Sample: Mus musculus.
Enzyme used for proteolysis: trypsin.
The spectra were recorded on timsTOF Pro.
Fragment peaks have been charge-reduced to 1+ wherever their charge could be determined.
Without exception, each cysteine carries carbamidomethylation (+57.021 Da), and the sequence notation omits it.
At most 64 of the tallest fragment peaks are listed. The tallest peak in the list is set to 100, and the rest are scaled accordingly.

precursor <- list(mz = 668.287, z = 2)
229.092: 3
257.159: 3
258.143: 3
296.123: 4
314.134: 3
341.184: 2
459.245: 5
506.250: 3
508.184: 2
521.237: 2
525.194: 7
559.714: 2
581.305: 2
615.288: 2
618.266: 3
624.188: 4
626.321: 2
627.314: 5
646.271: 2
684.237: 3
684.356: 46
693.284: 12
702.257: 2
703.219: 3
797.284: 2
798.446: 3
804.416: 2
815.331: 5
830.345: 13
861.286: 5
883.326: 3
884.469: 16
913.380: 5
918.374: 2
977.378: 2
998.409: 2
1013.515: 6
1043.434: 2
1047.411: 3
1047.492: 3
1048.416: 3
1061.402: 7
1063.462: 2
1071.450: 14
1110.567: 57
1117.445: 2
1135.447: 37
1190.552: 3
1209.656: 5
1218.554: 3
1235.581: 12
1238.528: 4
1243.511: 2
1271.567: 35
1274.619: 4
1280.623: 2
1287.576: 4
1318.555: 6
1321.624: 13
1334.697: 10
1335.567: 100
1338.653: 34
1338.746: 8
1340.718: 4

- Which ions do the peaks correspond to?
  521.237 = y4, 693.284 = y6 +GD, 830.345 = y7 +H, 977.378 = y8 +M(ox), 1048.416 = y9 +A, 1135.447 = y10 +S, 815.331 = b8, 1061.402 = b10 +MD, 257.159 = y2-H2O, 258.143 = y2-NH3, 913.380 = y8-CH4SO, 1071.450 = y10-CH4SO, 1117.445 = y10-H2O, 559.714 = y10-NH3 2+, 341.184 = b4-H2O, 1335.567 = precursor

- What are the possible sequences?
  1) TVSAM(ox)HGDMDQK (99%)

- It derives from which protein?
  Eukaryotic initiation factor 4A-I (Eif4a1, P60843), residues 298 to 309.